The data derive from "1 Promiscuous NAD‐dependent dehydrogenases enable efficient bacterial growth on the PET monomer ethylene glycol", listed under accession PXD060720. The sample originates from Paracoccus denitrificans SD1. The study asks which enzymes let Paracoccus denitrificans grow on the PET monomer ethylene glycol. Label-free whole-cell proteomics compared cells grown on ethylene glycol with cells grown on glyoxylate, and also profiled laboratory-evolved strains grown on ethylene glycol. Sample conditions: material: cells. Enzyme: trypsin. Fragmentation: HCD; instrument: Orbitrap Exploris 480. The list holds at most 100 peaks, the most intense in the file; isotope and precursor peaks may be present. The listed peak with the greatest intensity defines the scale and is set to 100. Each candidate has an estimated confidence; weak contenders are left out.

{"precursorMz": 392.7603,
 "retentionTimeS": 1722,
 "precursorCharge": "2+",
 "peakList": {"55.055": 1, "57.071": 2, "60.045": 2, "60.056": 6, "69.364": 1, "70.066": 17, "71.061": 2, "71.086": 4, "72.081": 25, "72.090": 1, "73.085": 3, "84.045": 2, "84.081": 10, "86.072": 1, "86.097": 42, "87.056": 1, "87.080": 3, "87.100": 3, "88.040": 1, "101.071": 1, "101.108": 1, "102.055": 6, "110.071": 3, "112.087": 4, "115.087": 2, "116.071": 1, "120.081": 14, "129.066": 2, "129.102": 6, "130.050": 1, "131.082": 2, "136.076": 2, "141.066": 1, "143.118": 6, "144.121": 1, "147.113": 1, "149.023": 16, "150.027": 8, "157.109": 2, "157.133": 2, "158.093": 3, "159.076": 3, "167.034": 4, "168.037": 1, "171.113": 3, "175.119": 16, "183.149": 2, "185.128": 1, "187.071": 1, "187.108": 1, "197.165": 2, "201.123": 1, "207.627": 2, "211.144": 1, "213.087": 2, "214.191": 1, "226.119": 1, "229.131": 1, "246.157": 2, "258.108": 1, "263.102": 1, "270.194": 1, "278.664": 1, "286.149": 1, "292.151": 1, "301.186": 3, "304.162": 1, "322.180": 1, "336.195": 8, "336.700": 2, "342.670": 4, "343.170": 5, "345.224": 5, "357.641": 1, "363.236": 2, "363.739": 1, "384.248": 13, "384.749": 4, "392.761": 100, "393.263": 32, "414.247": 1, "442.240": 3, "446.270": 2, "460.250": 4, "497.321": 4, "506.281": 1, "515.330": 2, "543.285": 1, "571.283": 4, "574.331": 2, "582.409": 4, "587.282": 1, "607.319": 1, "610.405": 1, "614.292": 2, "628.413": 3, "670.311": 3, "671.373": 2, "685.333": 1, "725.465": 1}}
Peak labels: 392.761 precursor^2, 86.097 immonium L/I, 393.263 precursor^2+i, 72.081 immonium V, 175.119 y1, 384.248 precursor-NH3^2, 112.087 immonium R-NH3, 384.749 precursor-NH3^2+i, 582.409 a6, 497.321 b5, 628.413 y6, 87.100 immonium L/I+i, 158.093 y1-NH3, 73.085 immonium V+i, 515.330 y5, 157.109 y1-H2O, 610.405 b6, 270.194 b2
Candidates, best first: {"RLGVALR": "50%", "RLLGGLR": "5%"}
Probably mixed in: ARDVEFDVAR (3+, m/z 393.20): 246.157 y2, 343.170 b3, 345.224 y3, 442.240 b4, 460.250 y4, 571.283 b5, 607.319 y5